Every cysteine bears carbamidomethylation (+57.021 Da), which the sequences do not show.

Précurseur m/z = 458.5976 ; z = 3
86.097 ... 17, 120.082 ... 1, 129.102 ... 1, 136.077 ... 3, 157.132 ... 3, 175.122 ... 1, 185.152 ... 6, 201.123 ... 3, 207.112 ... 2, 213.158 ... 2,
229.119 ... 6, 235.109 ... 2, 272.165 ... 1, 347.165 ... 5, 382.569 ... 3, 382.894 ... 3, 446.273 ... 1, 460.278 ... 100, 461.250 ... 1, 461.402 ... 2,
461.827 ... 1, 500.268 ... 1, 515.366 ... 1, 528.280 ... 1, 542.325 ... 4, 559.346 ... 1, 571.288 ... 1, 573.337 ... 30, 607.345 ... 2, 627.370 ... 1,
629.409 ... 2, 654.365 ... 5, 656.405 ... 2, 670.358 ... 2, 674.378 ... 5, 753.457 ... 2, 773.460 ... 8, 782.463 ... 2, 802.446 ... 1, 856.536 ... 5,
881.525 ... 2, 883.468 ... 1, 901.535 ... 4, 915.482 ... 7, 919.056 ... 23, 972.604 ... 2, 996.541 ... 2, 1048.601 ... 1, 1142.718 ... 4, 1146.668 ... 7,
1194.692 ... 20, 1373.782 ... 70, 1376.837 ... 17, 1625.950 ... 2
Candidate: LDPFKVTLIGDR
Probability correct: 99%
Modified residues: none; Molecular formula: C63H104N16O18; Calculated mass: 1372.7715 Da; Precursor neutral mass: 1372.771 Da; Order not shown by the fragments: L1-D2, G10-D11
Peak assignments:
86.097 ... 17 = imm L/I, 120.082 ... 1 = imm F, 129.102 ... 1 = unknown, 136.077 ... 3 = unknown, 157.132 ... 3 = unknown, 175.122 ... 1 = y(1)+, 185.152 ... 6 = unknown, 201.123 ... 3 = a(2)+, 207.112 ... 2 = unknown, 213.158 ... 2 = unknown,
229.119 ... 6 = b(2)+, 235.109 ... 2 = unknown, 272.165 ... 1 = unknown, 347.165 ... 5 = y(3)+, 382.569 ... 3 = unknown, 382.894 ... 3 = unknown, 446.273 ... 1 = unknown, 460.278 ... 100 = unknown, 461.250 ... 1 = unknown, 461.402 ... 2 = unknown,
461.827 ... 1 = unknown, 500.268 ... 1 = unknown, 515.366 ... 1 = unknown, 528.280 ... 1 = unknown, 542.325 ... 4 = unknown, 559.346 ... 1 = unknown, 571.288 ... 1 = unknown, 573.337 ... 30 = y(5)+, 607.345 ... 2 = unknown, 627.370 ... 1 = unknown,
629.409 ... 2 = unknown, 654.365 ... 5 = unknown, 656.405 ... 2 = unknown, 670.358 ... 2 = unknown, 674.378 ... 5 = y(6)+, 753.457 ... 2 = unknown, 773.460 ... 8 = y(7)+, 782.463 ... 2 = unknown, 802.446 ... 1 = unknown, 856.536 ... 5 = unknown,
881.525 ... 2 = unknown, 883.468 ... 1 = unknown, 901.535 ... 4 = y(8)+, 915.482 ... 7 = unknown, 919.056 ... 23 = unknown, 972.604 ... 2 = unknown, 996.541 ... 2 = unknown, 1048.601 ... 1 = y(9)+, 1142.718 ... 4 = unknown, 1146.668 ... 7 = unknown,
1194.692 ... 20 = unknown, 1373.782 ... 70 = prec+, 1376.837 ... 17 = unknown, 1625.950 ... 2 = unknown

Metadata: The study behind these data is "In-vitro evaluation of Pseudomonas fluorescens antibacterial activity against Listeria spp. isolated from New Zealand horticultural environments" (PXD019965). The sample comes from Pseudomonas fluorescens. Pseudomonas fluorescens isolates from an apple packhouse that inhibit Listeria on solid media were profiled by whole-cell lysate proteomics to compare secretion system proteins, especially the type VI secretion system, among strains. Four strains were analysed. Recorded for this sample: material: cells; medium: BHI broth; time: 24 h growth; extract: whole-cell lysate, tryptic digest. enzyme=trypsin. Instrument used: TripleTOF 6600.